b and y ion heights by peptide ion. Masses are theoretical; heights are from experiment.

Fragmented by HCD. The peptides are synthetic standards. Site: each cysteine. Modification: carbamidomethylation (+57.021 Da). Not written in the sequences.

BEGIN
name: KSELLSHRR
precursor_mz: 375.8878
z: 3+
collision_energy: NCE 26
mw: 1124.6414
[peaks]
175.119 / 10 "y1"; 334.701 / 2 "y5++"; 391.243 / 11 "y6++"; 455.764 / 13 "y7++"; 468.279 / 1 "y3"; 476.272 / 1 "b8++"
499.281 / 100 "y8++"; 555.311 / 1 "y4"
END

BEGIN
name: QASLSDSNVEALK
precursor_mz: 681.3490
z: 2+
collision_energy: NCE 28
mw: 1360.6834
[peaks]
147.113 / 11 "y1"; 200.103 / 27 "b2"; 260.197 / 8 "y2"; 287.135 / 11 "b3"; 331.234 / 13 "y3"; 400.219 / 3 "b4"
460.277 / 12 "y4"; 481.743 / 1 "y9++"; 538.285 / 3 "y10++"; 559.345 / 4 "y5"; 673.388 / 6 "y6"; 760.420 / 23 "y7"
875.447 / 39 "y8"; 962.479 / 100 "y9"; 1075.563 / 17 "y10"; 1162.595 / 47 "y11"; 1233.632 / 6 "y12"
END

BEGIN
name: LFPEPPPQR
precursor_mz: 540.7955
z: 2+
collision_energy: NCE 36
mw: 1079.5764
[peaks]
175.119 / 3 "y1"; 249.145 / 14 "y4++"; 261.160 / 4 "b2"; 297.672 / 64 "y5++"; 400.230 / 10 "y3"; 410.719 / 3 "y7++"
497.283 / 17 "y4"; 594.336 / 100 "y5"; 723.378 / 6 "y6"; 820.431 / 22 "y7"; 906.472 / 1 "b8"
END

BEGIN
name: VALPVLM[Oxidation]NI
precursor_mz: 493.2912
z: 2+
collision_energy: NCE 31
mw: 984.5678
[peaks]
132.102 / 15 "y1"; 171.113 / 100 "b2"; 246.145 / 13 "y2"; 284.197 / 20 "b3"; 381.250 / 12 "b4"; 393.180 / 23 "y3"
480.318 / 18 "b5"; 702.385 / 29 "y6"
END

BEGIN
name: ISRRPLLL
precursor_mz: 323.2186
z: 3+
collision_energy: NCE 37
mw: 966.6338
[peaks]
132.102 / 100 "y1"; 201.123 / 4 "b2"; 245.186 / 4 "y2"; 257.166 / 48 "b4++"; 305.693 / 67 "b5++"; 357.224 / 13 "b3"
362.235 / 46 "b6++"; 427.782 / 6 "y7++"; 513.326 / 10 "b4"; 610.378 / 33 "b5"; 723.462 / 18 "b6"
END

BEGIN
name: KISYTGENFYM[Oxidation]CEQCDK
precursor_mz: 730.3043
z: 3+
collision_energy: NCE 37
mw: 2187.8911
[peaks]
147.113 / 38 "y1"; 242.186 / 17 "b2"; 262.140 / 29 "y2"; 329.218 / 11 "b3"; 422.170 / 73 "y3"; 492.282 / 13 "b4"
550.229 / 36 "y4"; 593.329 / 9 "b5"; 650.351 / 10 "b6"; 679.272 / 25 "y5"; 779.393 / 37 "b7"; 839.302 / 100 "y6"
893.436 / 62 "b8"; 986.338 / 37 "y7"; 1040.505 / 41 "b9"; 1149.401 / 11 "y8"
END

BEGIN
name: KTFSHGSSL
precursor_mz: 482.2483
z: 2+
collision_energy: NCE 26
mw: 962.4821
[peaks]
132.102 / 17 "y1"; 219.134 / 40 "y2"; 373.185 / 28 "b7++"; 416.701 / 20 "b8++"; 500.246 / 18 "y5"; 587.278 / 12 "y6"
601.309 / 22 "b5"; 658.331 / 18 "b6"; 734.347 / 38 "y7"; 745.363 / 18 "b7"; 835.394 / 100 "y8"
END

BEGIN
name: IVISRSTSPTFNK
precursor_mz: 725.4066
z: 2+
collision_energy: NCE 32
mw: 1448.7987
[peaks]
147.113 / 69 "y1"; 213.160 / 65 "b2"; 261.156 / 100 "y2"; 408.224 / 45 "y3"; 606.325 / 56 "y5"; 619.330 / 27 "y11++"
668.865 / 16 "y12++"; 693.357 / 29 "y6"; 757.457 / 15 "b7"; 844.489 / 95 "b8"; 1042.589 / 89 "b10"; 1124.569 / 28 "y10"
1189.658 / 73 "b11"; 1237.654 / 41 "y11"; 1303.700 / 39 "b12"
END

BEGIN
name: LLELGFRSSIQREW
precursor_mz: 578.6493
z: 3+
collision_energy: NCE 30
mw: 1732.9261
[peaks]
205.097 / 2 "y1"; 227.175 / 18 "b2"; 334.140 / 1 "y2"; 356.218 / 6 "b3"; 366.195 / 1 "y5++"; 469.302 / 1 "b4"
490.241 / 1 "y3"; 531.278 / 1 "y8++"; 604.812 / 3 "y9++"; 618.299 / 2 "y4"; 633.323 / 25 "y10++"; 689.865 / 32 "y11++"
731.383 / 1 "y5"; 754.386 / 100 "y12++"; 810.928 / 25 "y13++"; 818.416 / 1 "y6"; 905.448 / 1 "y7"; 1003.557 / 1 "b9"
END

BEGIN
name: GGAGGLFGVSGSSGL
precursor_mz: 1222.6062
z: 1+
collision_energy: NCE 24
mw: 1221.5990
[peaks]
276.155 / 2 "y3"; 300.130 / 1 "b5"; 363.187 / 2 "y4"; 413.214 / 9 "b6"; 420.209 / 4 "y5"; 507.241 / 18 "y6"
560.283 / 19 "b7"; 606.309 / 10 "y7"; 617.304 / 15 "b8"; 663.331 / 66 "y8"; 716.373 / 100 "b9"; 803.405 / 46 "b10"
810.399 / 59 "y9"; 860.426 / 20 "b11"; 923.483 / 9 "y10"; 947.458 / 35 "b12"; 980.505 / 10 "y11"; 1034.490 / 32 "b13"
1037.526 / 17 "y12"; 1091.512 / 20 "b14"; 1108.563 / 9 "y13"
END